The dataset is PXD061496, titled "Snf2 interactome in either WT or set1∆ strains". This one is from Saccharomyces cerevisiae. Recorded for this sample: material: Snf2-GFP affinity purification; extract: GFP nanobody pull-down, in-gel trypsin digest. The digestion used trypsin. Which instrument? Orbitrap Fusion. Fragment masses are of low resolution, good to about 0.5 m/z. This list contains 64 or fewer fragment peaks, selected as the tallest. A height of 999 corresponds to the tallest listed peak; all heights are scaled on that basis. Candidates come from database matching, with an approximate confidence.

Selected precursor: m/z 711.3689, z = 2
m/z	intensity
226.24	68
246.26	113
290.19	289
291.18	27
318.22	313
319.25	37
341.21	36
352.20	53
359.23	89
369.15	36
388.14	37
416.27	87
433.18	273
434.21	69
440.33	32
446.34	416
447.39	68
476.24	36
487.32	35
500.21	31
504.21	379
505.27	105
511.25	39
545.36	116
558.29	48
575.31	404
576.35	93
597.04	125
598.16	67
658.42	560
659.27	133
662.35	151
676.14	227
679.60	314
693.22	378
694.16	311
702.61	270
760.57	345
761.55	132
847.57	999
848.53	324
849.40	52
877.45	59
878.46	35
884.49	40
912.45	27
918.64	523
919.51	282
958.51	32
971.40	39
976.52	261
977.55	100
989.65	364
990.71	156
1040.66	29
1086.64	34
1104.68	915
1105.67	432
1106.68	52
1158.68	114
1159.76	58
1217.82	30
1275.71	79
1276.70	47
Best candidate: (cam)-M(ox)LDAASSQVSIVK (probable, 90%)
Modified residues: carbamidomethylation on the N-terminus and oxidation on M1
Bonds covered: 11 of 12
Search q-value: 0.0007
Species: Saccharomyces cerevisiae
Precursor neutral mass: 1420.723 Da
Order not fixed by the main ion series: S7-Q8
Matched peaks: y2 (246.26), y3 (359.23), y4 (446.34), y5 (545.36), y7 (760.57), y8 (847.57), y9 (918.64), y10 (989.65), y11 (1104.68), y12 (1217.82), b2 (318.22), b3 (433.18), b4 (504.21), b5 (575.31), b6 (662.35), b8 (877.45), b9 (976.52), b12 (1275.71), y11-H2O (1086.64), b5-NH3 (558.29), b9-H2O (958.51), b11-H2O (1158.68), a2 (290.19), a4 (476.24), parent-H2O^2 (702.61), b3+i (434.21), y4+i (447.39), b4+i (505.27), b5+i (576.35), y7+i (761.55), y8+i (848.53), b8+i (878.46), y9+i (919.51), b9+i (977.55), y10+i (990.71), y11+i (1105.67), b11-H2O+i (1159.76), b12+i (1276.70)